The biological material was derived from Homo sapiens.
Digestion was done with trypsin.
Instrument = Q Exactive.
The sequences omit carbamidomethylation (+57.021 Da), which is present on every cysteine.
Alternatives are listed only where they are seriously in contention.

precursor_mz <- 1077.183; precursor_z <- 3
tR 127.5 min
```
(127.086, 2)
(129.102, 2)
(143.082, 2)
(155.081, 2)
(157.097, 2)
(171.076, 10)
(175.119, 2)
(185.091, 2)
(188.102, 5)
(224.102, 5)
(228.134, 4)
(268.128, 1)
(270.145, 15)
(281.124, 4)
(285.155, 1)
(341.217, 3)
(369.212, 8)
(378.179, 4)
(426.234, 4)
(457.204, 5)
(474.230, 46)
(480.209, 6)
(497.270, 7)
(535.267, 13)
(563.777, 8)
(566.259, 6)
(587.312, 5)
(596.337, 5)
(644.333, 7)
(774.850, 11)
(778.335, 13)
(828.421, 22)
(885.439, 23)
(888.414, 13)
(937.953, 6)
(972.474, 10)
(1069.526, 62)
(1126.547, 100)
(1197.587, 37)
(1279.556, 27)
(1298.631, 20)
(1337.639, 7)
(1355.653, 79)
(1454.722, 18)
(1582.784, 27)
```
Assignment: GPSGPP[Oxidation]GP[Oxidation]DGNKGEP[Oxidation]GVVGAVGTAGPSGPSGLP[Oxidation]GER
Reliability: likely
Precursor neutral mass: 3228.527 Da
Ions assigned:
mz,ion
127.086,a2
129.102,int GV-CO
143.082,int P[Oxidation]G-CO
155.081,b2
157.097,int GV
171.076,int P[Oxidation]G
175.119,y1
185.091,int PS
224.102,b3-H2O
228.134,int VGA
268.128,int GPP[Oxidation]
270.145,int P[Oxidation]GV
281.124,b4-H2O
285.155,y5-H2O(2+)
369.212,int P[Oxidation]GVV
378.179,b5-H2O
426.234,int P[Oxidation]GVVG
457.204,y4-NH3
474.230,y4
497.270,int P[Oxidation]GVVGA
535.267,y11(2+)
563.777,y12(2+)
566.259,b7
587.312,y5
644.333,y6
774.850,b17(2+)
828.421,y8
885.439,y9
888.414,b20(2+)
937.953,b21(2+)
972.474,y10
1069.526,y11
1126.547,y12
1197.587,y13
1279.556,b14
1298.631,y14
1337.639,y15-H2O
1355.653,y15
1454.722,y16
1582.784,y18